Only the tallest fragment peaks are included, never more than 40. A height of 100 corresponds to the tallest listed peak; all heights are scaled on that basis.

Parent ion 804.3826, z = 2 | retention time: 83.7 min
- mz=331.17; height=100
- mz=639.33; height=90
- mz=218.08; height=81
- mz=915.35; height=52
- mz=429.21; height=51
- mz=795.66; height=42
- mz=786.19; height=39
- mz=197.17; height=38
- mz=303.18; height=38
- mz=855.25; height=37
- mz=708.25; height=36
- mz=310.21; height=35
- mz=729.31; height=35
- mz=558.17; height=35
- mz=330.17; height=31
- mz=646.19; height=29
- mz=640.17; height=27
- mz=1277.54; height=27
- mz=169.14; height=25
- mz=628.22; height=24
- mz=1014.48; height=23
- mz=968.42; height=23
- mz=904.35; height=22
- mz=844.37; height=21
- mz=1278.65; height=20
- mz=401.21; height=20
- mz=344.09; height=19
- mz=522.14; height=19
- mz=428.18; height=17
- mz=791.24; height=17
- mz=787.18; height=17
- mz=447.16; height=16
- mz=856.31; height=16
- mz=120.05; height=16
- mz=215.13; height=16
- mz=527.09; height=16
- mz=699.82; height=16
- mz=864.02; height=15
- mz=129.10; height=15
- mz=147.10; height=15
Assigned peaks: 129.10: y1-H2O, 147.10: y1, 218.08: b2, 303.18: a3, 331.17: b3, 428.18: b4, 522.14: y5, 527.09: b5, 639.33: y12^2, 708.25: y7, 795.66: prec-H2O^2, 855.25: y8, 856.31: y8 iso1, 968.42: y9, 1277.54: y12, 1278.65: y12 iso1
Putative IDs:
1) C[+57.0215]GIPVIIM[+15.9949]GETGC[+57.0215]GK (secure, 99%)
Formula: C66H114N18O22S3
Precursor mass error: -0.7 ppm
Backbone bonds with an ion: 9 of 14
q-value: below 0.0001
Protein match: E3 ubiquitin-protein ligase RNF213 (Rnf213, E9Q555)
Location: 2373-2387
Protein's organism: Mus musculus
Order not shown by the fragments: C1-G2, G9-E10, T11-G14

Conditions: The material is from Mus musculus. Sample conditions: material: foetal testis; time: embryonic day 16.5; genotype: wild type; treatment: benzonase; extract: anti-HA immunoprecipitation. enzyme=trypsin. Acquired on Orbitrap Fusion Lumos with HCD. MS2 resolution: low (0.5 m/z tolerance).